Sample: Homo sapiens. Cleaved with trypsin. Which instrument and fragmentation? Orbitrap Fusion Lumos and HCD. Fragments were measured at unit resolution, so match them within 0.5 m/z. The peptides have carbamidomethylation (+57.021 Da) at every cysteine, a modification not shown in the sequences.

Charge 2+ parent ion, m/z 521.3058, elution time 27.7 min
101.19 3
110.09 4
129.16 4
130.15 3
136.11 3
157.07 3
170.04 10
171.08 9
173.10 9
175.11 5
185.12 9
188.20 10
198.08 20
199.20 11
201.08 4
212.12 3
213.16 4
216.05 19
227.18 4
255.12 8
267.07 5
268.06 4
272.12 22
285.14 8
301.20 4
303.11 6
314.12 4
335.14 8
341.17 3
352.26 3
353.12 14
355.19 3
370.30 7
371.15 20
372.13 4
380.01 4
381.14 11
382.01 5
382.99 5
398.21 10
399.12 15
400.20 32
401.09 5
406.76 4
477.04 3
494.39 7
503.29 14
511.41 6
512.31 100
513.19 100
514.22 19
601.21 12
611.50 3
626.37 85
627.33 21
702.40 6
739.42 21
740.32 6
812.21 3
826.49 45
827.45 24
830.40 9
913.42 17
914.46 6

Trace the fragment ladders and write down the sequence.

Precursor: m/z 521.3058; charge: 2+; neutral mass: 1040.597 Da.

y ions: C-terminus first, starting mass water plus a proton (19.018):
y1 175.11: +156.09 = R
y2 272.12: +97.01 = P
y3 400.20: +128.08 = K/Q
y4 513.19: +112.99 = L/I
y5 626.37: +113.18 = L/I
y6 739.42: +113.05 = L/I
y7 826.49: +87.07 = S
y8 913.42: +86.93 = S
From the last y ion to the whole peptide (MH+): 128.18 = K/Q

The b ions, taken from the N-terminus, build up from a proton (1.007):
b2 216.05: +215.04 = a mass that would fit K/Q + S, or N + T
b3 303.11: +87.06 = S

The peptide that matches is QSSIIIQPR, with a calculated mass of 1040.598 Da. The ladders do not distinguish L from I or K from Q.

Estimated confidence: very high
Identified fragments:
ion	m/z
y1	175.11
y2	272.12
y3	400.20
y4	513.19
y5	626.37
y6	739.42
y6^2	370.30
y7	826.49
y8	913.42
b2	216.05
b3	303.11
y1-H2O	157.07
y2-NH3	255.12
b2-H2O	198.08
b3-H2O	285.14
b4-H2O	398.21
b4-NH3	399.12
a2	188.20
prec-H2O^2	512.31
y3 iso1	401.09
y4 iso1	514.22
y5 iso1	627.33
y6 iso1	740.32
y7 iso1	827.45
y8 iso1	914.46